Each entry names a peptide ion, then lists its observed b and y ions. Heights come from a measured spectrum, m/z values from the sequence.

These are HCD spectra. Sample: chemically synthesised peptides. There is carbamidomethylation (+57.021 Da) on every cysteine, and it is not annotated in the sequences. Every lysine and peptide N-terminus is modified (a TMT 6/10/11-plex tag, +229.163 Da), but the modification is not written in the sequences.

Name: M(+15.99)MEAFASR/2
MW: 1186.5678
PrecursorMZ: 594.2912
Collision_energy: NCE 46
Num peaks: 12
175.119 100 y1
262.151 10 y2
333.188 7 y3
377.206 3 b1
480.257 7 y4
508.246 3 b2
551.294 37 y5
637.289 10 b3
680.336 14 y6
708.326 8 b4
811.377 11 y7
855.394 4 b5

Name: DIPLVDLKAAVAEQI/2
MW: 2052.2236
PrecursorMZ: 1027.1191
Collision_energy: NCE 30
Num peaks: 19
260.160 5 y2
345.197 46 b1
458.281 86 b2
668.418 15 b4
676.931 18 b8(2+)
712.450 27 b9(2+)
747.968 43 b10(2+)
767.486 15 b5
797.503 100 b11(2+)
833.021 55 b12(2+)
882.513 39 b6
897.542 72 b13(2+)
961.572 70 b14(2+)
995.597 5 b7
1058.641 6 y8
1171.725 21 y9
1286.752 8 y10
1385.820 6 y11
1595.957 13 y13

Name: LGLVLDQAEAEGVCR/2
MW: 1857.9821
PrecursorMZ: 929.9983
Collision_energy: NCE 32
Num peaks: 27
175.119 30 y1
335.150 9 y2
343.254 69 b1
400.276 46 b2
434.218 3 y3
491.239 69 y4
513.360 81 b3
612.428 79 b4
691.319 45 y6
725.512 34 b5
820.362 11 y7
840.539 100 b6
891.399 18 y8
968.598 21 b7
1019.457 90 y9
1039.635 17 b8
1134.484 34 y10
1168.677 24 b9
1239.715 11 b10
1247.568 49 y11
1346.637 35 y12
1368.757 19 b11
1425.779 8 b12
1459.721 10 y13
1516.742 46 y14
1524.847 6 b13
1684.878 8 b14

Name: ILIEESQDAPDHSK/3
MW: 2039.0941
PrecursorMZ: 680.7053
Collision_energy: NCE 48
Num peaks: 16
300.687 17 y3(2+)
343.254 72 b1
358.200 5 y4(2+)
376.276 36 y1
406.727 4 y5(2+)
442.245 3 y6(2+)
456.338 100 b2
463.308 74 y2
569.422 53 b3
600.367 28 y3
698.465 44 b4
715.394 7 y4
812.446 9 y5
827.508 18 b5
914.540 4 b6
1157.625 3 b8

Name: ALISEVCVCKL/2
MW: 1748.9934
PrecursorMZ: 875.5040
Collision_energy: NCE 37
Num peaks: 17
301.207 79 b1
414.291 100 b2
489.360 18 y2
527.375 50 b3
614.407 19 b4
649.390 41 y3
743.450 42 b5
748.459 17 y4
809.957 9 b10(2+)
842.518 25 b6
908.490 29 y5
1002.549 17 b7
1007.558 17 y6
1101.618 6 b8
1136.600 7 y7
1223.633 25 y8
1336.717 11 y9

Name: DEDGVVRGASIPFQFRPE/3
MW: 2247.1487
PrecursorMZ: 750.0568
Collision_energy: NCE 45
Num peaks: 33
148.060 5 y1
245.113 100 y2
345.197 60 b1
401.214 11 y3
460.735 2 y7(2+)
474.240 26 b2
500.767 9 b7(2+)
517.277 10 y8(2+)
529.277 3 b8(2+)
548.283 10 y4
564.796 6 b9(2+)
589.267 71 b3
608.312 39 b10(2+)
646.288 68 b4
664.854 18 b11(2+)
676.341 17 y5
713.380 6 b12(2+)
745.357 53 b5
786.915 4 b13(2+)
823.410 9 y6
830.452 8 y15(2+)
844.425 14 b6
850.944 1 b14(2+)
920.462 29 y7
952.487 1 y17(2+)
1000.526 1 b7
1033.547 3 y8
1120.579 5 y9
1128.585 1 b9
1191.616 2 y10
1215.617 1 b10
1248.637 6 y11
1328.701 1 b11

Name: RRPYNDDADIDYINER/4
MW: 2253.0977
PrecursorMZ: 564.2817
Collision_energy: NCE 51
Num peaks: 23
175.119 100 y1
193.639 1 b1(2+)
271.690 4 b2(2+)
304.162 24 y2
306.182 2 b5(3+)
320.216 1 b3(2+)
344.524 21 b6(3+)
382.867 31 b7(3+)
386.271 11 b1
401.748 12 b4(2+)
406.546 1 b8(3+)
418.204 86 y3
444.888 2 b9(3+)
458.769 25 b5(2+)
516.283 56 b6(2+)
531.289 61 y4
542.372 5 b2
573.796 78 b7(2+)
609.315 15 b8(2+)
666.828 34 b9(2+)
694.352 40 y5
780.884 2 b11(2+)
809.379 18 y6

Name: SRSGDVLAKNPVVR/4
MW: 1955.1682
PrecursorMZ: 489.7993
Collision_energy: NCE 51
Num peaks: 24
175.119 54 y1
237.155 12 b2(2+)
274.187 9 y2
280.671 2 b3(2+)
309.182 3 b4(2+)
317.202 7 b1
366.696 100 b5(2+)
373.256 5 y3
416.230 13 b6(2+)
458.282 9 b9(3+)
470.309 23 y4
471.308 6 y6(2+)
472.772 14 b7(2+)
496.296 6 b10(3+)
506.827 2 y7(2+)
508.290 8 b8(2+)
563.369 2 y8(2+)
584.352 8 y5
617.357 2 b4
686.919 1 b9(2+)
732.384 16 b5
831.452 4 b6
944.536 2 b7
1015.573 3 b8

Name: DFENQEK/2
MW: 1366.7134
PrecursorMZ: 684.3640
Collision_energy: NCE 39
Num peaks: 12
345.197 100 b1
376.276 71 y1
492.266 31 b2
505.318 41 y2
621.308 50 b3
633.377 22 y3
735.351 33 b4
747.420 40 y4
863.410 31 b5
876.462 21 y5
992.452 33 b6
1023.531 40 y6

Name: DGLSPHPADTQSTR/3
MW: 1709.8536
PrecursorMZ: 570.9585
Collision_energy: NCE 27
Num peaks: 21
175.119 4 y1
345.197 2 b1
418.727 97 b6(2+)
438.215 89 y8(2+)
467.253 3 b7(2+)
502.772 7 b8(2+)
506.744 4 y9(2+)
515.303 3 b3
555.270 5 y10(2+)
560.285 14 b9(2+)
592.305 11 y5
602.335 36 b4
674.838 2 b11(2+)
683.839 5 y13(2+)
699.387 5 b5
707.332 12 y6
718.354 2 b12(2+)
778.369 11 y7
836.446 30 b6
875.422 100 y8
1012.481 2 y9

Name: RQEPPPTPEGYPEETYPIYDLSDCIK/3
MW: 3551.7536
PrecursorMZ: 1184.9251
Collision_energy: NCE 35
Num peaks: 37
370.716 8 b4(2+)
376.276 69 y1
386.271 18 b1
419.243 16 b5(2+)
467.769 8 b6(2+)
489.360 20 y2
514.330 13 b2
518.293 15 b7(2+)
566.819 4 b8(2+)
631.341 17 b9(2+)
643.372 100 b3
649.390 74 y3
659.851 32 b10(2+)
726.884 12 y10(2+)
740.425 16 b4
741.383 44 b11(2+)
764.417 37 y4
789.909 6 b12(2+)
851.449 72 y5
854.431 30 b13(2+)
918.952 56 b14(2+)
964.534 59 y6
969.476 46 b15(2+)
1035.578 35 b7
1051.007 29 b16(2+)
1079.560 54 y7
1099.534 5 b17(2+)
1156.076 8 b18(2+)
1242.624 68 y8
1261.674 18 b9
1295.121 7 b20(2+)
1318.695 16 b10
1355.708 16 y9
1452.761 95 y10
1481.759 29 b11
1615.824 8 y11
1707.854 5 b13